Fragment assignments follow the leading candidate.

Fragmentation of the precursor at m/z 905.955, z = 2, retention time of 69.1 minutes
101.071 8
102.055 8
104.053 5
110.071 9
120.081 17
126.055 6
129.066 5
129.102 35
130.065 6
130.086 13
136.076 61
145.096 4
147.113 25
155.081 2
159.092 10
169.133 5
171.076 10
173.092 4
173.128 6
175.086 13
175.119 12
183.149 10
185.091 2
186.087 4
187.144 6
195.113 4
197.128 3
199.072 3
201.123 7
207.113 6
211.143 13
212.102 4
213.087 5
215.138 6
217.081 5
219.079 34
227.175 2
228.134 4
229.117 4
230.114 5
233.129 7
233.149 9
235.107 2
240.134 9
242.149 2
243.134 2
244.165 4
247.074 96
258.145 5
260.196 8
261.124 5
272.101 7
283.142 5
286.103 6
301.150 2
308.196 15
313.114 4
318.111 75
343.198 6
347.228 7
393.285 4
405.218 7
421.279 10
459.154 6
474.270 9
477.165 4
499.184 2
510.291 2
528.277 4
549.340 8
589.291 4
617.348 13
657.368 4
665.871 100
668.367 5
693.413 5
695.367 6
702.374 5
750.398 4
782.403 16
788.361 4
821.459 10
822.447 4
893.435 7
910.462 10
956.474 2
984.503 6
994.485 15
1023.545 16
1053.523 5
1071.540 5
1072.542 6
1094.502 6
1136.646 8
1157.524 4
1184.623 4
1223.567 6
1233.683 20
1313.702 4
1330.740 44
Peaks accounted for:
147.113,y1 +K
260.196,y2 +L
347.228,y3 +S
510.291,y4 +Y
695.367,y7 +GGA
782.403,y8 +S
910.462,y9 +Q
1023.545,y10 +I
1233.683,y12 +PI
617.348,y12 2+
1330.740,y13 +P
665.871,y13 2+
247.074,b2 +DM
318.111,b3 +A
788.361,b7
129.102,y1-H2O
130.086,y1-NH3
893.435,y9-NH3
1313.702,y13-NH3
219.079,a2
129.066,internal GA
173.128,internal SL-CO
183.149,internal PI-CO
186.087,internal GGA
195.113,internal PP
201.123,internal SL
207.113,internal AY-CO
211.143,internal PI
227.175,internal II
233.129,internal YP-CO
235.107,internal AY
242.149,internal IQ
261.124,internal YP
308.196,internal PPI
421.279,internal PPII
549.340,internal PPIIQ
101.071,immonium Q
104.053,immonium M
136.076,immonium Y
Likeliest peptide: DMAYPPIIQSGGAYSLK
ID confidence: 0.99
Mods: none
Theoretical neutral mass: 1809.8971 Da
Share of listed intensity explained: 66%
Bonds covered: 12 of 16
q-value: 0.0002
Specificity: one end was not made by the enzyme
Order not shown by the fragments: D1-M2, P6-I7, G11-A13

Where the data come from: The biological source of the sample is Drosophila melanogaster. Enzyme: trypsin. Instrument and fragmentation method: Q Exactive, HCD.